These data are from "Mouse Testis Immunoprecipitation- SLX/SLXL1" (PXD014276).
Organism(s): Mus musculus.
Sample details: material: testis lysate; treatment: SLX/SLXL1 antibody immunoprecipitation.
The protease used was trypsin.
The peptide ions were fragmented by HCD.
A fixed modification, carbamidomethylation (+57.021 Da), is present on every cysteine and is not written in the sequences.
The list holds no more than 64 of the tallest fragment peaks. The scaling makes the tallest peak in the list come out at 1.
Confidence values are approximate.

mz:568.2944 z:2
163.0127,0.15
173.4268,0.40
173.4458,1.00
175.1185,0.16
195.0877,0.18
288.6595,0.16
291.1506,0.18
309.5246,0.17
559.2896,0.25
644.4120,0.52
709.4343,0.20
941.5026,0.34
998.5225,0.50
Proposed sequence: HGCHTVIVGR [0.90]
Error: +2.3 ppm
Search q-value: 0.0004
From protein: Peroxisomal 2,4-dienoyl-CoA reductase [(3E)-enoyl-CoA-producing] (Decr2, Q9WV68)
Species: Mus musculus
Labelled peaks:
mz,ion
175.1185,y1
195.0877,b2
559.2896,p-H2O(2+)
644.4120,y6
941.5026,y8
998.5225,y9